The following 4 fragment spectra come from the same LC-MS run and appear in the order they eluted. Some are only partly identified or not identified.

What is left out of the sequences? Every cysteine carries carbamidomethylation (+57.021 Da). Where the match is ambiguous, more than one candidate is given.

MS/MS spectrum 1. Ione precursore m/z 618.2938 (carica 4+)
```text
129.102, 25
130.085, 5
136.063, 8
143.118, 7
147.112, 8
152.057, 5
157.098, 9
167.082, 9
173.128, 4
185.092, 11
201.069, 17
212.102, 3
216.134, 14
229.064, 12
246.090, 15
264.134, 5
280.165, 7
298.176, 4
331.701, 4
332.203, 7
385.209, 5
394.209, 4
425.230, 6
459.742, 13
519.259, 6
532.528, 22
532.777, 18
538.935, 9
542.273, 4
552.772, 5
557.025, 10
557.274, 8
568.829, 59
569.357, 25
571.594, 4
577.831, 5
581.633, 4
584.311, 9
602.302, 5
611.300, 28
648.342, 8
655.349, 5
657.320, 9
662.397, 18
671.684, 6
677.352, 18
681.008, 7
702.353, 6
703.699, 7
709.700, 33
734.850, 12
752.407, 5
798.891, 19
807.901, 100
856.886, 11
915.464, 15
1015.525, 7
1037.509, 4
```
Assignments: 129.102 is y1-H2O, 130.085 is y1-NH3, 147.112 is y1, 212.102 is internal PGG, 229.064 is b2-NH3, 246.090 is b2, 280.165 is internal PSL-H2O, 298.176 is internal PSL, 385.209 is internal PSLS, 519.259 is y10^2+, 532.777 is b10-H2O^2+, 557.025 is y21^4+, 557.274 is y21^4+ isotope, 571.594 is y16^3+, 611.300 is y12^2+, 657.320 is y7, 702.353 is y14-H3PO4^2+, 807.901 is y16-H3PO4^2+, 856.886 is y16^2+, 915.464 is y18-H3PO4^2+, 1015.525 is y20-H3PO4^2+, 1037.509 is y10
Rank 1: MNPSLSKPNIS(+79.97)PSHSRPPGGSDK
Estimated confidence: 90%
Next best: none
Theoretical neutral mass: 2469.1472 Da
Bonds covered: 6 of 22

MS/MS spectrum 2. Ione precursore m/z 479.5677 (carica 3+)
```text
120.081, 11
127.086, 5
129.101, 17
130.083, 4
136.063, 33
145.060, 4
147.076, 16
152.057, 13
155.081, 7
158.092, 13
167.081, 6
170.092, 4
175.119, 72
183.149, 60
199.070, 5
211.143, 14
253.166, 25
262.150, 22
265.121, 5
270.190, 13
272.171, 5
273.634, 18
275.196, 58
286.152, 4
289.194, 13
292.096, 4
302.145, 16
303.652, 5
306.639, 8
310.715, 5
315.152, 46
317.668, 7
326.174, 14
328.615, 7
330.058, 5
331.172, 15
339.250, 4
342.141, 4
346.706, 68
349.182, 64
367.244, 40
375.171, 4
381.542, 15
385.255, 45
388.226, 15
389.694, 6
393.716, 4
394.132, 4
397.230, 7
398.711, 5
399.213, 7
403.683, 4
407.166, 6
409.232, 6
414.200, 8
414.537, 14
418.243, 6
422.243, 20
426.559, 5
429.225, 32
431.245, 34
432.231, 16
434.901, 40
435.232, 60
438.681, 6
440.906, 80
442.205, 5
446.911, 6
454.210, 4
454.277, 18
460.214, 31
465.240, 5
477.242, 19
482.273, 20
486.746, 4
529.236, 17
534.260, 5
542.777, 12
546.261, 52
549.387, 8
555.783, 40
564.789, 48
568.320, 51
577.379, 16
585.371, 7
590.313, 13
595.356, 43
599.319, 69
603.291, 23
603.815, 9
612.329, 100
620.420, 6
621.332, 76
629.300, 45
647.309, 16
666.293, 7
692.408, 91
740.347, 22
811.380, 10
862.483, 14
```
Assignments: 158.092 is y1-NH3, 175.119 is y1, 183.149 is a2, 211.143 is b2, 262.150 is y2, 273.634 is y5-H3PO4^2+, 289.194 is b5^2+, 331.172 is y3-H2O, 339.250 is a3, 346.706 is b6^2+, 349.182 is y3, 367.244 is b3, 388.226 is b7-H2O^2+, 397.230 is b7^2+, 446.911 is p-H3PO4^3+, 460.214 is y4-NH3, 477.242 is y4, 482.273 is internal RPLD, 546.261 is y5-H3PO4, 549.387 is a5, 564.789 is y10-H3PO4^2+, 577.379 is b5, 621.332 is y11-H3PO4^2+, 647.309 is y6-H3PO4, 692.408 is b6, 862.483 is b8-H3PO4
Rank 1: PLRPLDTS(+79.97)QSSR
Estimated confidence: 98%
Next best: none
Theoretical neutral mass: 1435.6821 Da
Bonds covered: 9 of 11

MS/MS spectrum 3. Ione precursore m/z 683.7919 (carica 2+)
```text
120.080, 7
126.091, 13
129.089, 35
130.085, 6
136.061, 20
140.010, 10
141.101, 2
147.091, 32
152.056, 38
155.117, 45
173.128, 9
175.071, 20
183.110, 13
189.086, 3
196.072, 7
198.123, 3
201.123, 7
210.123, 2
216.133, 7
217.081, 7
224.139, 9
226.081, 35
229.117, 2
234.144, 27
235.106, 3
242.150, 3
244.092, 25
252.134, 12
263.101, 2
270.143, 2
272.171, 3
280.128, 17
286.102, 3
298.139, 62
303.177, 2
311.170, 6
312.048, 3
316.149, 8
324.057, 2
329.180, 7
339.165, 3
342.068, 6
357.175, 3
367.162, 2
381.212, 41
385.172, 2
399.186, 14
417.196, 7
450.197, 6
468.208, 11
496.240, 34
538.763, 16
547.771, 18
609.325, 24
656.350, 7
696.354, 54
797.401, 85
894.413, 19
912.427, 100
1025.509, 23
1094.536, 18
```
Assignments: 120.080 is F immonium, 130.085 is y1-NH3, 173.128 is internal SL-CO, 175.071 is b2, 183.110 is internal SL-H2O, 189.086 is internal TS, 201.123 is internal SL, 216.133 is y2-H2O, 217.081 is internal DT, 229.117 is internal LD, 234.144 is y2, 235.106 is internal FS, 244.092 is b3-H3PO4, 263.101 is internal DF, 298.139 is internal SLD-H2O, 316.149 is internal SLD, 324.057 is b3-H2O, 342.068 is b3, 357.175 is b4-H3PO4, 381.212 is y3, 417.196 is internal LDTS, 496.240 is y4, 547.771 is y10-H3PO4^2+, 609.325 is y5, 696.354 is y6, 797.401 is y7, 894.413 is y8-H2O, 912.427 is y8, 1025.509 is y9, 1094.536 is y10-H3PO4
Rank 1: SSS(+79.97)LDTSLDFSK
Estimated confidence: 99%
Next best: none
Theoretical neutral mass: 1365.5701 Da
Bonds covered: 9 of 11

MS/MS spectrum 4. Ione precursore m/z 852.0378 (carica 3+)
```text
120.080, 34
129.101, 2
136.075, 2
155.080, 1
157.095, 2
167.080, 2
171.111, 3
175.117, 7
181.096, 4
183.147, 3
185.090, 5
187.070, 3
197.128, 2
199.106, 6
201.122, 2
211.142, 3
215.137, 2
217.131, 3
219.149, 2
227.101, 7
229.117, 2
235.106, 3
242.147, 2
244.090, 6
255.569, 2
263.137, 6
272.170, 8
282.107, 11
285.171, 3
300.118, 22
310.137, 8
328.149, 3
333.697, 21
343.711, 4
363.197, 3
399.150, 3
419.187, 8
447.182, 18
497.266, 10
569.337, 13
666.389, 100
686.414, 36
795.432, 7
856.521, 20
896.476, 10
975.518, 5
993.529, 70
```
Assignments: 120.080 is F immonium, 157.095 is internal PS-CO, 167.080 is internal PS-H2O, 171.111 is internal PT-CO, 175.117 is y1, 181.096 is internal PT-H2O, 183.147 is internal LP-CO, 185.090 is internal PS, 199.106 is internal PT, 201.122 is internal SL, 211.142 is internal LP, 227.101 is internal EP, 229.117 is internal DI, 244.090 is b2, 272.170 is y2, 285.171 is y5^2+, 310.137 is internal PTE-H2O, 328.149 is internal PTE, 333.697 is y6^2+, 497.266 is y9^2+, 569.337 is y5, 666.389 is y6, 795.432 is y7, 896.476 is y8, 975.518 is y9-H2O, 993.529 is y9
Rank 1: DQDSDVDIFPS(+79.97)DFPTEPPSLPR
Estimated confidence: 65%
Next best: DQDS(+79.97)DVDIFPSDFPTEPPSLPR, probability 25%

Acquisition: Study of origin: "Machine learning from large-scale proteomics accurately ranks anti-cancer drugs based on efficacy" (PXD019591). Sample: Homo sapiens. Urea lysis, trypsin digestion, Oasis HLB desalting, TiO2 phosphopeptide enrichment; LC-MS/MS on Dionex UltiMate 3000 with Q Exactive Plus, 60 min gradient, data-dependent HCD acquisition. Recorded for this sample: material: cancer cell line. Enzymatic digestion was performed using trypsin. Which instrument? Q Exactive Plus.